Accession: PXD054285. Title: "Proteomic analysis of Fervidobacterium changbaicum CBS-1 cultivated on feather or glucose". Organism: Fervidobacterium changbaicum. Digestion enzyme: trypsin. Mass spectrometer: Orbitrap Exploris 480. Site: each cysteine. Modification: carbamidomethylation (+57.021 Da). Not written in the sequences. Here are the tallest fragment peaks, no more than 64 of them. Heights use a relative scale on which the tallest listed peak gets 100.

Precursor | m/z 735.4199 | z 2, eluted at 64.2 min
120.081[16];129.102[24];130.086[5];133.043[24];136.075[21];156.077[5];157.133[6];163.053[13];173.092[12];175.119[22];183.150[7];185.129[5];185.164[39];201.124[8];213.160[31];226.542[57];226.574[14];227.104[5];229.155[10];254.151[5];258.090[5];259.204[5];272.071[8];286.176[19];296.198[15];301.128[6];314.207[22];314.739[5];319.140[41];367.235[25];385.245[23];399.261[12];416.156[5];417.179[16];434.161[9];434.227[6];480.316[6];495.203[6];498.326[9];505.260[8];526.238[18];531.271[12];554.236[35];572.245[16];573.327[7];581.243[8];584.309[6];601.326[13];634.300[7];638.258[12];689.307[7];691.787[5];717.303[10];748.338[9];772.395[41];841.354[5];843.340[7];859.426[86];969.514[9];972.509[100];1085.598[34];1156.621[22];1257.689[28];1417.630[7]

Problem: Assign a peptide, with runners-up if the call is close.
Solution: IVTAIISGNPELSR
Conf.: 0.99

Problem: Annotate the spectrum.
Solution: 972.51 is y9, 859.43 is y8, 772.40 is y7, 185.16 is a2, 1085.60 is y10, 213.16 is b2, 1257.69 is y12, 367.24 is b4-H2O, 385.25 is b4, 314.21 is b3, 1156.62 is y11, 175.12 is y1, 286.18 is internal TAI, 296.20 is b3-H2O, 601.33 is y5, 173.09 is internal TA, 399.26 is internal TAII, 498.33 is b5, 201.12 is internal VT, 480.32 is b5-H2O, 157.13 is internal AI-CO, 584.31 is y5-NH3, 185.13 is internal AI, 227.10 is internal PE

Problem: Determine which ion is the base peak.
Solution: That peak, m/z 972.509, is y9: the last 9 residues (ISGNPELSR), charge 1+.